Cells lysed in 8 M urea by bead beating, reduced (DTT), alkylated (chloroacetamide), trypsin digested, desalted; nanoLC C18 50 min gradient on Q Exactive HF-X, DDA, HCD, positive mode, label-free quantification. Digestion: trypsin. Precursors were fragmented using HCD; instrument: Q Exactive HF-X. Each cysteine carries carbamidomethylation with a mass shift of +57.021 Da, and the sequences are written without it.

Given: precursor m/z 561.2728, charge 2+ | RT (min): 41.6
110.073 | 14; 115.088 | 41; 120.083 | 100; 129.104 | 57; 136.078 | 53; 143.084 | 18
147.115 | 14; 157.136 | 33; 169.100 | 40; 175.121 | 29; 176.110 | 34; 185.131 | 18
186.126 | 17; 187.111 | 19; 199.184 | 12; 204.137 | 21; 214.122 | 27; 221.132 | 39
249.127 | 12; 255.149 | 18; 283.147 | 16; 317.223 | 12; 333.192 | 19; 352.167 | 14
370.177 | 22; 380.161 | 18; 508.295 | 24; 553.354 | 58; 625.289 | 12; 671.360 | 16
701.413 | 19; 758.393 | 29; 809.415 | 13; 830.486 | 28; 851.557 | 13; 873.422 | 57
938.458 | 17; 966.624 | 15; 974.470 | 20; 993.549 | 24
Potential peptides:
1. FTDSYGYIR	secure
Formula: C52H72N12O16
Theoretical neutral mass: 1120.5189 Da
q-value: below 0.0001
Observed mass: 1120.531 Da
Order not fixed by the main ion series: G6-I8
Ion assignments: y1 (175.121), y4 (508.295), y5 (671.360), y6 (758.393), y7 (873.422), y8 (974.470), b2 (249.127), a2 (221.132), imm F (120.083), imm Y (136.078)